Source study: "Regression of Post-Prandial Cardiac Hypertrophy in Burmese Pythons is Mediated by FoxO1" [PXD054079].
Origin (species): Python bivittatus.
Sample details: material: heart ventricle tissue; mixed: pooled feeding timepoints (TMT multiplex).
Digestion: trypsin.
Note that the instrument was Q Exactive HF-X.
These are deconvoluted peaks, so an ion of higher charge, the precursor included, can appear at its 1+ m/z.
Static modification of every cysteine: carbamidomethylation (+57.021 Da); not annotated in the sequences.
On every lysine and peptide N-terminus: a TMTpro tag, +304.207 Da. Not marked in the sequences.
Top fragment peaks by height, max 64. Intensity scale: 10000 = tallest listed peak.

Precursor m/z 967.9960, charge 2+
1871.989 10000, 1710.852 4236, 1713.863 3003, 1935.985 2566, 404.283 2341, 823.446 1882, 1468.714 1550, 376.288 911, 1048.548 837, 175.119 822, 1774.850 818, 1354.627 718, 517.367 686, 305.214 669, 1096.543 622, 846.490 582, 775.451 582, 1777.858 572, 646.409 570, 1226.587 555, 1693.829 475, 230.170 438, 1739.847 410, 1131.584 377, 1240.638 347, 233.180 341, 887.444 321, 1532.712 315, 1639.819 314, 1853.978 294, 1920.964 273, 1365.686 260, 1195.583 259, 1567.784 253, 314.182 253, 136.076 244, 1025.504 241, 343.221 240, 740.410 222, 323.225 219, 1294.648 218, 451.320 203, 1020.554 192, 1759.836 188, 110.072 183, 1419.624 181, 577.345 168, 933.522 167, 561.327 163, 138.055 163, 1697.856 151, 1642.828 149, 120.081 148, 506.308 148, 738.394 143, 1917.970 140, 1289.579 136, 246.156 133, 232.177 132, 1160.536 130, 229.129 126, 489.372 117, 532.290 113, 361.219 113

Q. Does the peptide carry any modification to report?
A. Yes, the peptide is modified: oxidation on M8.

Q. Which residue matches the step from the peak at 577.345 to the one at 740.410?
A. The interval measures 163.065 and matches tyrosine (Y), residue mass 163.063.

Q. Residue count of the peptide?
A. It has 14 residues.

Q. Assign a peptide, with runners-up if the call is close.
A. VIEEASDM[+15.9949]YAFIAR
Estimated confidence: almost certain

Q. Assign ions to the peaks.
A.
immonium F	120.08
immonium Y	136.08
y1	175.12
y2-NH3	229.13
y2	246.16
whole tag	305.21
a1	376.29
b1	404.28
a2	489.37
y4	506.31
b2	517.37
y5	577.35
b3	646.41
y6	740.41
b4	775.45
y7-CH4SO	823.45
b5	846.49
y7	887.44
b6	933.52
a7	1020.55
y9-CH4SO	1025.50
b7	1048.55
y10-CH4SO	1096.54
b8-CH4SO	1131.58
y10	1160.54
b8	1195.58
y11	1289.58
b9-CH4SO	1294.65
y12-CH4SO	1354.63
b10-CH4SO	1365.69

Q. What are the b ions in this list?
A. b1, b2, b3, b4, b5, b6, b7 and b8.

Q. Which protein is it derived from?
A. Prolyl endopeptidase (PREP, A0A9F2NVU7), residues 689 to 702.